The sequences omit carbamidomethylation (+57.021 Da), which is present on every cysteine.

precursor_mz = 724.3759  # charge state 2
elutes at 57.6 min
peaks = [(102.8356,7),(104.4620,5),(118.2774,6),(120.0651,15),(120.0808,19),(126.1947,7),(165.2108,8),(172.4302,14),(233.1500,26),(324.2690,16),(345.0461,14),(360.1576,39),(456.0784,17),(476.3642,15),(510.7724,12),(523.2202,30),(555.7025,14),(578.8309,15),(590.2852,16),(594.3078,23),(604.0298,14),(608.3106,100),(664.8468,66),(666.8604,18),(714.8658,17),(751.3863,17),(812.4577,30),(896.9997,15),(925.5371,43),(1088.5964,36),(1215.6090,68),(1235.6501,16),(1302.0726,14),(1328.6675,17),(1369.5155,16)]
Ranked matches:
* DPFYISLHLEIT	very high
Chemical formula: C69H102N14O20
Calculated mass: 1446.7395 Da
Precursor error: -1.5 ppm
Backbone bonds with an ion: 7 of 11
Measured neutral mass: 1446.737 Da
Fragment assignments: 120.07 [y(1)], 233.15 [y(2)], 812.46 [y(7)], 925.54 [y(8)], 1088.60 [y(9)], 1235.65 [y(10)], 666.86 [y(11)²⁺], 360.16 [b(3)], 523.22 [b(4)], 1215.61 [b(10)], 608.31 [b(10)²⁺], 1328.67 [b(11)], 664.85 [b(11)²⁺], 120.08 [immonium F]

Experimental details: Conditions of this sample: run type: standard. For these spectra the fragmentation method was HCD. Origin: chemical peptide synthesis.